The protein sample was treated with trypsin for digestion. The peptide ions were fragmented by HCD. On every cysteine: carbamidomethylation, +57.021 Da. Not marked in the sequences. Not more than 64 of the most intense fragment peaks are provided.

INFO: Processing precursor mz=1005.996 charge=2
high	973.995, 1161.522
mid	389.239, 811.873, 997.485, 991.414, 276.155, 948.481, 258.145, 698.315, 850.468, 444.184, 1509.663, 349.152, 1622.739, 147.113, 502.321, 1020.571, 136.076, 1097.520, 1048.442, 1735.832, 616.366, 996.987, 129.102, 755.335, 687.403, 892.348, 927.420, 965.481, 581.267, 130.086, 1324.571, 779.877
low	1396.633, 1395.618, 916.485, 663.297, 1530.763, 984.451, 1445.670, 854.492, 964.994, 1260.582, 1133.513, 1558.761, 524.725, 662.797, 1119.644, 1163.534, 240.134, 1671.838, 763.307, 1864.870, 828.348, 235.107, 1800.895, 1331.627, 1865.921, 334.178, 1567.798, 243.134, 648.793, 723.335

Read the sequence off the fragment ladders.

A neutral mass of 2009.977 Da follows from the precursor at m/z 1005.996 with charge 2+.

y series from the C-terminal end, starting value H2O + H+ (19.018):
y1 147.113: +128.095 = K
y2 276.155: +129.042 = E
y3 389.239: +113.084 = L/I
y4 502.321: +113.082 = L/I
y5 616.366: +114.045 = N
y6 687.403: +71.037 = A
y7 850.468: +163.065 = Y
y9 1020.571: +170.103 = possibly A + V, or G + L/I
y10 1119.644: +99.073 = V
y ion 1567.798: +448.154 = an unresolved gap
Step from the last y ion to MH+: 443.19 = an unresolved gap

b-ion ladder, read starting at the N-terminus, from a single proton (1.007):
b ion 444.184: +443.177 = an unresolved gap
b ion 763.307: +319.123 = an unresolved gap
b ion 892.348: +129.041 = E
b ion 991.414: +99.066 = V
b ion 1048.442: +57.028 = G
b ion 1161.522: +113.080 = L/I
b ion 1324.571: +163.049 = Y
b ion 1395.618: +71.047 = A
b ion 1509.663: +114.045 = N
b ion 1622.739: +113.076 = L/I
b ion 1735.832: +113.093 = L/I
b ion 1864.870: +129.038 = E
What is left from the last b ion to MH+ less water: 128.10 = K

These singly charged ions give only part of the sequence: [443.177][319.123]EVGLYANLLEK. Any L could be I.

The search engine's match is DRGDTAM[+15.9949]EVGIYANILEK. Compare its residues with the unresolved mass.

Gap 443.177 -> DRGD (443.176)
Gap 319.123 -> TAM[+15.9949] (319.120)
The peptide's calculated mass is 2009.973 Da.

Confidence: 0.99
Marked peaks:
mz,ion
129.102,y1-H2O
130.086,y1-NH3
136.076,immonium Y
147.113,y1
235.107,int YA
243.134,int LE
258.145,y2-H2O
276.155,y2
334.178,int GIY
349.152,int YAN
389.239,y3
444.184,b4
502.321,y4
524.725,b10++
581.267,b11++
616.366,y5
662.797,b12++
663.297,b12++ iso1
687.403,y6
698.315,b13++
755.335,b14++
763.307,b7
811.873,b15++
828.348,b8-CH4SO
850.468,y7
892.348,b8
916.485,y17-CH4SO++
927.420,b9-CH4SO
948.481,y17++
973.995,precursor-CH4SO++
991.414,b9
996.987,precursor-H2O++
997.485,precursor-NH3++
1020.571,y9
1048.442,b10
1097.520,b11-CH4SO
1119.644,y10
1161.522,b11
1260.582,b12-CH4SO
1324.571,b12
1331.627,b13-CH4SO
1395.618,b13
1445.670,b14-CH4SO
1509.663,b14
1567.798,y14
1622.739,b15
1671.838,b16-CH4SO
1735.832,b16
1864.870,b17